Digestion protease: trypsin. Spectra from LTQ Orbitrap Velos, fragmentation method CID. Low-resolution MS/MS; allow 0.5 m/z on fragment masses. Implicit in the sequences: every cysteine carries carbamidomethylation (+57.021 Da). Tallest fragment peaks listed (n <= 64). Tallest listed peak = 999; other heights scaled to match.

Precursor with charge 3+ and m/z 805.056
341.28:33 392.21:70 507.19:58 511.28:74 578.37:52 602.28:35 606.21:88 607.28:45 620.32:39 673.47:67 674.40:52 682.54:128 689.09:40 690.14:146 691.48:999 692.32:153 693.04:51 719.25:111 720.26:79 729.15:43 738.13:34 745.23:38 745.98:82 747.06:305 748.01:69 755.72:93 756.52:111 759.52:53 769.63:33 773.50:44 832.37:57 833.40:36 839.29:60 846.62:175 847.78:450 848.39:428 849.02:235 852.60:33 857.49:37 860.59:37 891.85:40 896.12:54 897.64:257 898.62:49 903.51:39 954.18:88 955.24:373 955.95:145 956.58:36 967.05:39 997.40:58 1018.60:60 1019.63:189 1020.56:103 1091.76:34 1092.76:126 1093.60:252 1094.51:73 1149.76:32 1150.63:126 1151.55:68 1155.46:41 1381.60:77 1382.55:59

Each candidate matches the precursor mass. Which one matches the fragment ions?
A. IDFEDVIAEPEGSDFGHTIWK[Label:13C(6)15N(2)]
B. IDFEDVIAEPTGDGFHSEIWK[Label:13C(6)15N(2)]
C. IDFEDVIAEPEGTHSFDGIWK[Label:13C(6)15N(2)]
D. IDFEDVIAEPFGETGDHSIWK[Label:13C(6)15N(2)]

Choose C, IDFEDVIAEPEGTHSFDGIWK[Label:13C(6)15N(2)].

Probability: 99%
Labelled peaks:
691.48	y12++
847.78	y15++
955.24	y17++
747.06	y13-H2O++
897.64	y16++
1019.63	y18++
682.54	y12-H2O++
1150.63	y20++
719.25	b6
755.72	y13++
1381.60	y12
511.28	y4
1382.55	y12 isotope
997.40	y8
832.37	b7
578.37	y10++
773.50	y6
1155.46	y10
620.32	b5
903.51	b8
860.59	y7
833.40	b7 isotope
602.28	b5-H2O
341.28	y2